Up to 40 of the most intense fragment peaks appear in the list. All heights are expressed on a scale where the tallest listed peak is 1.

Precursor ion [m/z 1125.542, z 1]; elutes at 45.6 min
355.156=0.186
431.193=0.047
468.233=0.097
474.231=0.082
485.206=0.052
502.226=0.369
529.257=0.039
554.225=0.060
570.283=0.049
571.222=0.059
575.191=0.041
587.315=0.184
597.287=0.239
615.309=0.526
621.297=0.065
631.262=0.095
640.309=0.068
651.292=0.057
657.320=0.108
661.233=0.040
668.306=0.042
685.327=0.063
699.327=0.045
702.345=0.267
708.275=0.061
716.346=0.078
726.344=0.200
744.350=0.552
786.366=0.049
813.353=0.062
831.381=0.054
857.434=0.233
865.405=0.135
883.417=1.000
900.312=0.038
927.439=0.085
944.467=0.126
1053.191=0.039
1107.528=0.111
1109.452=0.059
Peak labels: y4 529.257; y5 657.320; y6 786.366; y7 883.417; b5 597.287; b6 744.350; b7 857.434; b8 944.467; y7-H2O 865.405; b6-H2O 726.344; b8-NH3 927.439; prec-H2O 1107.528; internal PEQ 355.156; internal PEQF 502.226; internal PEQFL 615.309; internal PEQFLS 702.345
Possible sequences: {"EIPEQFLSY": 0.99}
Modified residues: none | Molecular formula: C53H76N10O17 | Theoretical neutral mass: 1124.5390 Da | Matched intensity: 73% | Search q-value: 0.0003 | Protein: Copine-8 (CPNE8, Q86YQ8) | Protein positions: 530-538 | Precursor neutral mass: 1124.535 Da | Residues the ladder does not order: E1-I2

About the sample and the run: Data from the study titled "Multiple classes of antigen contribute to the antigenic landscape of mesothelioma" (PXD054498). Species: Homo sapiens. Pleural effusion cells lysed; HLA class I complexes immunoprecipitated with W6/32 on Protein A resin, eluted with 10% acetic acid, filtered through a 5 kDa cutoff; Evosep One Whisper 20 SPD, timsTOF Pro 2 DDA with iRT peptides. Experimental condition: material: pleural effusion cells; clinical group: epithelioid malignant pleural mesothelioma; extract: HLA class I peptides (W6/32 immunoprecipitation). The analysis was done without digesting the sample with a protease. Instrument = Bruker Daltonics timsTOF series.